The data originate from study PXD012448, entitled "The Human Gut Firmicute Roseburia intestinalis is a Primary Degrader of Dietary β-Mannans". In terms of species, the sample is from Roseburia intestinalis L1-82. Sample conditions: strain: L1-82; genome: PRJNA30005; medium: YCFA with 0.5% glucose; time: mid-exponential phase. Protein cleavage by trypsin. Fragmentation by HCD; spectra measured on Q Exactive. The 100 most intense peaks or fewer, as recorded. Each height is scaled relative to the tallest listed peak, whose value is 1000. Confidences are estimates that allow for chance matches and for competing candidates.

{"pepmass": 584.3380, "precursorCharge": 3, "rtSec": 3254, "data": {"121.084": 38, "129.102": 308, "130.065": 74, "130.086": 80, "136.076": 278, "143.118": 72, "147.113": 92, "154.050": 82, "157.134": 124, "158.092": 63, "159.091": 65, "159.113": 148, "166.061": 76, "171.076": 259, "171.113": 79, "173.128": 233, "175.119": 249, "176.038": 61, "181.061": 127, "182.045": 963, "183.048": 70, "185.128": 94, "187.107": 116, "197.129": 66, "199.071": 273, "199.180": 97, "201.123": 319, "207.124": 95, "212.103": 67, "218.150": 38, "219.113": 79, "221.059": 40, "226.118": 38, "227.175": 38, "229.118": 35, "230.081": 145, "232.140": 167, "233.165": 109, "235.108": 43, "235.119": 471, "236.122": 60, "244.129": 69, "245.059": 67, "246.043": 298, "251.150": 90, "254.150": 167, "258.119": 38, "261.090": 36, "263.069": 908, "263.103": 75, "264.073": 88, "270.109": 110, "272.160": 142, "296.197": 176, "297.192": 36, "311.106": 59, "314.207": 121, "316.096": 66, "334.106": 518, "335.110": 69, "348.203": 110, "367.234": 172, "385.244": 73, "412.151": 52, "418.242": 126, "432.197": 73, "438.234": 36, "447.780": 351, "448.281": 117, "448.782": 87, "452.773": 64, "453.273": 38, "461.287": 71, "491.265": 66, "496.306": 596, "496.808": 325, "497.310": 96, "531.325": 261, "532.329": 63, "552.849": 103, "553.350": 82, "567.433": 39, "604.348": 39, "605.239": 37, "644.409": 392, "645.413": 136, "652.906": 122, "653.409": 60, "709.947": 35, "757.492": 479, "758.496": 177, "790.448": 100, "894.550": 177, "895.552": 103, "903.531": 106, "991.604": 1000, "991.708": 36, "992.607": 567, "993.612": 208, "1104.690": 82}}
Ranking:
1) DM[+15.9949]ALSILPHLLITAAR	high
Modified residues: oxidation on M2
Cleavages seen: 11 of 15
Organism: Roseburia intestinalis
Stretches of unproven order: D1-M2, S5-I6, T13-A15
Identified fragments: 991.604 -> y9, 263.069 -> b2, 496.306 -> y9(2+), 992.607 -> y9 13C, 334.106 -> b3, 757.492 -> y7, 644.409 -> y6, 447.780 -> y8(2+), 496.808 -> y9(2+) 13C, 199.071 -> b2-64, 531.325 -> y5, 175.119 -> y1, 993.612 -> y9 13C2, 894.550 -> y8, 758.496 -> y7 13C, 296.197 -> int LSI-18, 254.150 -> int ALS-18, 272.160 -> int ALS, 645.413 -> y6 13C, 418.242 -> y4, 652.906 -> y12(2+), 314.207 -> int LSI, 448.281 -> y8(2+) 13C, 348.203 -> int LPH, 270.109 -> b3-64, 552.849 -> y10(2+), 895.552 -> y8 13C, 497.310 -> y9(2+) 13C2, 264.073 -> b2 13C, 448.782 -> y8(2+) 13C2, 553.350 -> y10(2+) 13C, 1104.690 -> y10, 385.244 -> int ALSI, 461.287 -> int ILPH, 244.129 -> int TAA, 335.110 -> b3 13C, 245.059 -> b2-18, 316.096 -> b3-18, 532.329 -> y5 13C, 158.092 -> y1-17, 653.409 -> y12(2+) 13C, 226.118 -> int TAA-18